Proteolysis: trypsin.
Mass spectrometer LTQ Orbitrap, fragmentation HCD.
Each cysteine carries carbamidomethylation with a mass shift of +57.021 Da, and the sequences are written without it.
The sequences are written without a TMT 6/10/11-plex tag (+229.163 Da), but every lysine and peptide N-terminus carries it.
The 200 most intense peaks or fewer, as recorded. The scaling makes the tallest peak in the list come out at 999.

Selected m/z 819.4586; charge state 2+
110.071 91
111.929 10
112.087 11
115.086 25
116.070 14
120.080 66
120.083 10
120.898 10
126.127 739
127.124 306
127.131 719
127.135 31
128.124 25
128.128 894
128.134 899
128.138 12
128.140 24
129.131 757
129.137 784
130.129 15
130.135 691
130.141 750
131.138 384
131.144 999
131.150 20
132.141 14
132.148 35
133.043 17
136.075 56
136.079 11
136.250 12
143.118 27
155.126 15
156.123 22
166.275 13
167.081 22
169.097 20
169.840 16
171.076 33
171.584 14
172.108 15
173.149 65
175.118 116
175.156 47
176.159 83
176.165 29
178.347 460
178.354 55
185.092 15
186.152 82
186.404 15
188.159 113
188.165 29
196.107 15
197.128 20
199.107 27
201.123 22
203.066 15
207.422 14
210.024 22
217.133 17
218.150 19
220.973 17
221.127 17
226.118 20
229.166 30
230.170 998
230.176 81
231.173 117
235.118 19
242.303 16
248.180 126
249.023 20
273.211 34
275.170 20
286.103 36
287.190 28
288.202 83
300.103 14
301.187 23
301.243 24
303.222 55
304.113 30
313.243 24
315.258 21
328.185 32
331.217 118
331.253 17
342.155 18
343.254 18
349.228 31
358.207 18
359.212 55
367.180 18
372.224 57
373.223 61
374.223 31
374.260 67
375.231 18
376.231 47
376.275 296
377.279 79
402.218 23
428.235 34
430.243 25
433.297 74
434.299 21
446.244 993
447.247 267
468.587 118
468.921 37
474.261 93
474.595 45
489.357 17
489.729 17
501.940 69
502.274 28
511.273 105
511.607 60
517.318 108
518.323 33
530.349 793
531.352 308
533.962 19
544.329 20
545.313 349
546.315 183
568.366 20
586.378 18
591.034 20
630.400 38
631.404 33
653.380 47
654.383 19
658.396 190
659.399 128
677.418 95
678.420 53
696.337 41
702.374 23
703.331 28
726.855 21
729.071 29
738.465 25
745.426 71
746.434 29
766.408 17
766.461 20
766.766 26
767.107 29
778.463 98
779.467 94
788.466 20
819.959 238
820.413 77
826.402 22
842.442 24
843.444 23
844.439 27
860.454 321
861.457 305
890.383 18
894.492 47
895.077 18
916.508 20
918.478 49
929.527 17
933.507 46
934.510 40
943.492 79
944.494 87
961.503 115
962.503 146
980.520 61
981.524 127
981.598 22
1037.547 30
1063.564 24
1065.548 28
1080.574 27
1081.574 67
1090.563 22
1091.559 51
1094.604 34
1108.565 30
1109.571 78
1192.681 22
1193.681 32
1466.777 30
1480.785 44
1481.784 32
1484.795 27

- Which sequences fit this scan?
  - TDVISDTFPGK: firm

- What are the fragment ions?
  376.275 [y1 +K], 433.297 [y2 +G], 530.349 [y3 +P], 677.418 [y4 +F], 778.463 [y5 +T], 980.520 [y7 +SD], 1192.681 [y9 +VI], 331.217 [b1 +T], 446.244 [b2 +D], 545.313 [b3 +V], 658.396 [b4 +I], 745.426 [b5 +S], 860.454 [b6 +D], 961.503 [b7 +T], 1108.565 [b8 +F], 428.235 [b2-H2O], 842.442 [b6-H2O], 943.492 [b7-H2O], 1090.563 [b8-H2O], 303.222 [a1], 517.318 [a3], 630.400 [a4], 933.507 [a7], 1080.574 [a8], 201.123 [internal-IS], 203.066 [internal-SD], 286.103 [internal-SDT-H2O], 304.113 [internal-SDT], 328.185 [internal-DVI], 120.080 [immonium F], 230.170 [whole tag], 126.127 [reporter ion], 127.124 [reporter ion], 127.131 [reporter ion], 127.135 [reporter ion], 128.124 [reporter ion], 128.128 [reporter ion], 128.134 [reporter ion], 128.138 [reporter ion], 128.140 [reporter ion], 129.131 [reporter ion], 129.137 [reporter ion], 130.129 [reporter ion], 130.135 [reporter ion], 130.141 [reporter ion], 131.138 [reporter ion], 131.144 [reporter ion], 131.150 [reporter ion], 132.141 [reporter ion isotope], 132.148 [reporter ion isotope], 231.173 [whole tag isotope], 377.279 [y1 isotope], 434.299 [y2 isotope], 447.247 [b2 isotope], 518.323 [a3 isotope], 531.352 [y3 isotope], 546.315 [b3 isotope], 659.399 [b4 isotope], 678.420 [y4 isotope], 746.434 [b5 isotope], 779.467 [y5 isotope], 843.444 [b6-H2O isotope], 861.457 [b6 isotope], 934.510 [a7 isotope], 944.494 [b7-H2O isotope], 1193.681 [y9 isotope]

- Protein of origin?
  Uncharacterized protein KIAA1671 (KIAA1671, Q9BY89, Homo sapiens), residues 1179 to 1189.